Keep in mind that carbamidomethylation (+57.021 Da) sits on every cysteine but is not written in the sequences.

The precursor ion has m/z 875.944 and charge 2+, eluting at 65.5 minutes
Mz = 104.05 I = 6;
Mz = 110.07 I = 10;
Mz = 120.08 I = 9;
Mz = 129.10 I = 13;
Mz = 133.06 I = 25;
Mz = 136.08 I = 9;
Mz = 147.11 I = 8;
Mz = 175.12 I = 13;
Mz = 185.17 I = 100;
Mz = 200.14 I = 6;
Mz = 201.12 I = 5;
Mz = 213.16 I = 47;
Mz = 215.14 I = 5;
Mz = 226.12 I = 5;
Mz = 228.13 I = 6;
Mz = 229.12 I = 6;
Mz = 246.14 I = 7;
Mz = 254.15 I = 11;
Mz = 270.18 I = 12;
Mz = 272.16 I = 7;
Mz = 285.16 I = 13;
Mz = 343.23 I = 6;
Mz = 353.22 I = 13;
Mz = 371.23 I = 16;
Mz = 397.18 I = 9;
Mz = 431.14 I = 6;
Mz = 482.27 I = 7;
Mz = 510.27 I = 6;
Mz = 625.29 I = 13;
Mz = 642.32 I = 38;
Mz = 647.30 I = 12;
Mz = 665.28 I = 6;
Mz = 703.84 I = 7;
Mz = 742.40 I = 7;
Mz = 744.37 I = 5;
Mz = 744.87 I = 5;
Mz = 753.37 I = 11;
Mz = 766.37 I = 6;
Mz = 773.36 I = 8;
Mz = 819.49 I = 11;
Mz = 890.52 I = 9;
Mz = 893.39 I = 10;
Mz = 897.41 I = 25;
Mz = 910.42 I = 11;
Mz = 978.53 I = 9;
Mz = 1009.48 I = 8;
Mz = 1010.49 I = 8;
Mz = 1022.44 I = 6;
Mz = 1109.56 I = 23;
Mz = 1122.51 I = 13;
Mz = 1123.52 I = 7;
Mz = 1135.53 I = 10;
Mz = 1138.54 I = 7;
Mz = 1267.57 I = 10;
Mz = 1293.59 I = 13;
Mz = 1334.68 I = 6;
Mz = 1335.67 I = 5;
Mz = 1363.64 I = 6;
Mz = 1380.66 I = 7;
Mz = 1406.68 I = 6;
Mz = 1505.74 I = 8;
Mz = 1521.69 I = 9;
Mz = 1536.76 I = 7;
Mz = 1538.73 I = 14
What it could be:
- VIGTLEEVHMPQNGIN, almost certain
Elemental formula: C75H123N21O25S; Theoretical neutral mass: 1749.8720 Da; Backbone bonds with an ion: 12 of 15; Measured neutral mass: 1749.873 Da
Ion assignments: {"imm. M": 104.05, "imm. H": 110.07, "y1": 133.06, "a2": 185.17, "b2": 213.16, "int. TL": 215.14, "int. PQ": 226.12, "y2-H2O": 228.13, "y2-NH3": 229.12, "y2": 246.14, "int. IGT-H2O": 254.15, "b3": 270.18, "int. IGT": 272.16, "y3-H2O": 285.16, "a4": 343.23, "b4-H2O": 353.22, "b4": 371.23, "int. PQNG": 397.18, "int. PQNGI": 510.27, "y6-NH3": 625.29, "y6": 642.32, "b7": 742.40, "b14-H2O^2": 744.37, "b14-NH3^2": 744.87, "b14^2": 753.37, "y7": 773.36, "y8-NH3": 893.39, "y8": 910.42, "b9": 978.53, "y9": 1009.48, "y9+i": 1010.49, "b10": 1109.56, "y10": 1138.54, "y11": 1267.57, "b12": 1334.68, "y12-NH3": 1363.64, "y12": 1380.66, "b14": 1505.74, "y14-NH3": 1521.69, "y14": 1538.73}

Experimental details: Sample organism: Homo sapiens. The sample: material: bladder tissue; method: LC-MS/MS, Q Exactive HF. Fragmentation method: HCD.